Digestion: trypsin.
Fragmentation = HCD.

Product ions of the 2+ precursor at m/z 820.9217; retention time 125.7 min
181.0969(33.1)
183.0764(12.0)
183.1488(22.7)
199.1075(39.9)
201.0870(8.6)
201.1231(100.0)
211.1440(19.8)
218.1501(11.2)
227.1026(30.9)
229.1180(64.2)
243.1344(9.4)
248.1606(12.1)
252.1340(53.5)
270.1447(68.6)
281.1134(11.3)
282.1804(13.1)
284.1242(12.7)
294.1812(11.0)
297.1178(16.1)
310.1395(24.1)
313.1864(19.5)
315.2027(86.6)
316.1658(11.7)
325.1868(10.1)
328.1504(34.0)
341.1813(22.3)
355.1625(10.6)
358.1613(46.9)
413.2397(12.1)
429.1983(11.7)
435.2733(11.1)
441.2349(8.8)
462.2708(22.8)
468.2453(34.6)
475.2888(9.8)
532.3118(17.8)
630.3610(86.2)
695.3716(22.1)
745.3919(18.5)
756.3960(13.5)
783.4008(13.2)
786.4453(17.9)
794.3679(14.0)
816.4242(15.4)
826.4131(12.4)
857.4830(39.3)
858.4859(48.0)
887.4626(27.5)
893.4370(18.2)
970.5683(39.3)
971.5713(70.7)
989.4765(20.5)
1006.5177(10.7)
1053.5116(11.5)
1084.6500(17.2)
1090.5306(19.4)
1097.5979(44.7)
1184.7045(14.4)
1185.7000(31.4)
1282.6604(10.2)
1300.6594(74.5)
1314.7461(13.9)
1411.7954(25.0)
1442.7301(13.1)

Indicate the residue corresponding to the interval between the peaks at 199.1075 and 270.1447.
The spacing comes out at 71.0372. That corresponds to alanine (A), residue mass 71.0371.

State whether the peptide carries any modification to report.
No, there is none to report.

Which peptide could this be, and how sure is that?
PTAAPLTYMYGNITK
Confidence in the match: near certain, 99%

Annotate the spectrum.
m/z 181.0969: b2-H2O
m/z 199.1075: b2
m/z 248.1606: y2
m/z 252.1340: b3-H2O
m/z 270.1447: b3
m/z 282.1804: internal APL
m/z 313.1864: a4
m/z 341.1813: b4
m/z 475.2888: y4
m/z 532.3118: y5
m/z 695.3716: y6
m/z 826.4131: y7
m/z 989.4765: y8
m/z 1090.5306: y9
m/z 1282.6604: y11-H2O
m/z 1300.6594: y11
m/z 1442.7301: y13

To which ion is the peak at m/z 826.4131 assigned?
That peak, m/z 826.4131, is y7: the last 7 residues (MYGNITK), charge 1+.

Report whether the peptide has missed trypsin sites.
No.

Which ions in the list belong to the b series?
b2, b3 and b4.

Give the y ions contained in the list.
y2, y4, y5, y6, y7, y8, y9, y11 and y13.